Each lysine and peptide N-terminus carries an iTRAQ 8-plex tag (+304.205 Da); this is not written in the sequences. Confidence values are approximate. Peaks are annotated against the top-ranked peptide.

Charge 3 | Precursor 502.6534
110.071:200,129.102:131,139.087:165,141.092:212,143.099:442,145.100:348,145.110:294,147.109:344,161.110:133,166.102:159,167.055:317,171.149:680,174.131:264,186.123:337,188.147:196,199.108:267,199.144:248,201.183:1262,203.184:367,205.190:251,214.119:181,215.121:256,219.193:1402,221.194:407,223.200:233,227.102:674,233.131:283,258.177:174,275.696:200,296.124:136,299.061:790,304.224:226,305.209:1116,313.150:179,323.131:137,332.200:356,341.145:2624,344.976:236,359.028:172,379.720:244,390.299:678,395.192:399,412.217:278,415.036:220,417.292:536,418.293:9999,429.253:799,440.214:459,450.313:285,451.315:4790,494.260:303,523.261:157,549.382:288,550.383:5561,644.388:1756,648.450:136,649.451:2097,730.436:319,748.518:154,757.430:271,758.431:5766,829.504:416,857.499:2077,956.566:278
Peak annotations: 171.149 int. VV-CO, 186.123 int. NV-CO, 199.108 int. PE-CO, 199.144 int. VV, 214.119 int. NV, 227.102 int. PE, 275.696 y2++, 305.209 cleaved tag, 323.131 int. PEN-H2O, 341.145 int. PEN, 390.299 a1+, 418.293 b1+, 440.214 int. PENV, 451.315 y1+, 550.383 y2+, 644.388 b3+, 649.451 y3+, 730.436 a4+, 748.518 y4+, 758.431 b4+, 829.504 a5+, 857.499 b5+, 956.566 b6+
Rank 1: LPENVVVK (99%)
Theoretical neutral mass: 1504.9438 Da
Mass error: -3.6 ppm
Matched intensity: 75%
Neutral mass: 1504.938 Da
Order not fixed by the main ion series: P2-E3

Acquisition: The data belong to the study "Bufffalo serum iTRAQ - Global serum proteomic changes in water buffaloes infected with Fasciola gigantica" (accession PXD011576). The material is from Bos taurus. Digestion enzyme: trypsin. Measured on LTQ Orbitrap (HCD).